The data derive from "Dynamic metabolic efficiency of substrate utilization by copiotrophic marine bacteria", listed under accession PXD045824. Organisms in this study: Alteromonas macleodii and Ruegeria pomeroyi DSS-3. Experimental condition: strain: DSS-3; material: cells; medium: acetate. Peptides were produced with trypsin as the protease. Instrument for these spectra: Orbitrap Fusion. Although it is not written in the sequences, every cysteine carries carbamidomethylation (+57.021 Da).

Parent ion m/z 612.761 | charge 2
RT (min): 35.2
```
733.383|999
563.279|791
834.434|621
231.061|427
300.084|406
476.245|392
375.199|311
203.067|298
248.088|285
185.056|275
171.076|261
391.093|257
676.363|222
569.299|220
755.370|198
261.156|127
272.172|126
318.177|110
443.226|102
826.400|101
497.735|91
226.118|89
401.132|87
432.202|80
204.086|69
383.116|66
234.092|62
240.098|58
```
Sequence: DDCTGLSTGGNK
Confidence: confident, 99%
Modifications: only the fixed ones | Elemental formula: C46H77N15O22S | Calculated mass: 1223.5088 Da | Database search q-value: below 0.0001 | Order taken from the database: N11-K12
Interpreted peaks:
* 733.383 = y8
* 563.279 = y6
* 834.434 = y9
* 231.061 = b2
* 476.245 = y5
* 375.199 = y4
* 203.067 = a2
* 391.093 = b3
* 676.363 = y7
* 261.156 = y2
* 318.177 = y3
* 497.735 = y10++